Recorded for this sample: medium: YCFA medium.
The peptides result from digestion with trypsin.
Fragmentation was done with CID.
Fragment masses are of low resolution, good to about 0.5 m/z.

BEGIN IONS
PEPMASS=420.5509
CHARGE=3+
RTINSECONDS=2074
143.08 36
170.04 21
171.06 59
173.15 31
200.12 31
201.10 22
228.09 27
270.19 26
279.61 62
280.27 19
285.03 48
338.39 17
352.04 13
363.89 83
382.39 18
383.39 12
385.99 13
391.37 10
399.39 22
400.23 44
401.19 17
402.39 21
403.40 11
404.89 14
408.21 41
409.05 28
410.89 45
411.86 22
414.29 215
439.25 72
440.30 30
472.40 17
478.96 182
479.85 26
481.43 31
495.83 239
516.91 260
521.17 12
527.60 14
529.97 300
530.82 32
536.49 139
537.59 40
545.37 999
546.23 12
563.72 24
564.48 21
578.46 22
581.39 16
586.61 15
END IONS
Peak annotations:
143.08	a2+
171.06	b2+
270.19	b3+
363.89	y9+++
439.25	y7++
495.83	y8++
536.49	y9-H2O++
545.37	y9++
Proposed peptide: AVVISDFHESR
Confidence: 95%
Mods: none | Elemental formula: C55H86N16O18 | Theoretical neutral mass: 1258.6306 Da | Matched intensity: 47% | Backbone bonds with an ion: 3 of 10 | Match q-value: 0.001 | Protein match: Aspartate--tRNA ligase (aspS, A0A1M6BWM7)